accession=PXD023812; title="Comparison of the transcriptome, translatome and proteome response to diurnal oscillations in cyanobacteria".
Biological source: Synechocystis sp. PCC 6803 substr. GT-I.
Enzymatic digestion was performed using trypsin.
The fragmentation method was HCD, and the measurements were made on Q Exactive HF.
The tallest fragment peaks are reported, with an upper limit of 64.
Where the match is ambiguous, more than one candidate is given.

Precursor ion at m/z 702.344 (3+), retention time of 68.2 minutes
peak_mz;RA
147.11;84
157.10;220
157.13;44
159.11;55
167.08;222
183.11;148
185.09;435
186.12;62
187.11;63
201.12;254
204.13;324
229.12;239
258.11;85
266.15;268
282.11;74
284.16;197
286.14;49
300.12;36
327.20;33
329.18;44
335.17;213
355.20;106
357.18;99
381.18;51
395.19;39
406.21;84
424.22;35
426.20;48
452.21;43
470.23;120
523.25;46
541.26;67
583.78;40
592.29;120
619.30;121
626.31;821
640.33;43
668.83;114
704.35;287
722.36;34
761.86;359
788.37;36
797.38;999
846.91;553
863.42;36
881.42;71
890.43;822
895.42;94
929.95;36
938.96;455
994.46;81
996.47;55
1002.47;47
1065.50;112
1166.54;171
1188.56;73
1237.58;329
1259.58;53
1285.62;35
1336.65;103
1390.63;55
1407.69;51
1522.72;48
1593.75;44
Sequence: LDPSVADAVATAMRDWAMGK
ID confidence: secure, 99%
Other possibilities: none found
Theoretical neutral mass: 2104.0081 Da
Matched intensity: 90%
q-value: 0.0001
Protein match: Glutamate--ammonia ligase (glnN, P77970)
Peak annotations:
y1: 147.11
internal-PS-CO: 157.10
internal-PS-H2O: 167.08
internal-PS: 185.09
y2-H2O: 186.12
y2-NH3: 187.11
a2: 201.12
y2: 204.13
b2: 229.12
internal-ADA: 258.11
internal-PSV-H2O: 266.15
internal-DPS-H2O: 282.11
internal-PSV: 284.16
internal-VAD: 286.14
internal-DPS: 300.12
y3: 335.17
internal-PSVA: 355.20
internal-VADA: 357.18
b4-H2O: 395.19
y4: 406.21
internal-PSVAD: 470.23
internal-PSVADA: 541.26
y10²⁺: 583.78
y5: 592.29
y11²⁺: 619.30
y18³⁺: 626.31
y12²⁺: 668.83
y13²⁺: 704.35
y14²⁺: 761.86
y15-H2O²⁺: 788.37
y15²⁺: 797.38
y16²⁺: 846.91
y7: 863.42
y17-H2O²⁺: 881.42
y17²⁺: 890.43
y18-H2O²⁺: 929.95
y18²⁺: 938.96
y8: 994.46
y19²⁺: 996.47
y9: 1065.50
y10: 1166.54
y11: 1237.58
y12: 1336.65
y13: 1407.69
y14: 1522.72
y15: 1593.75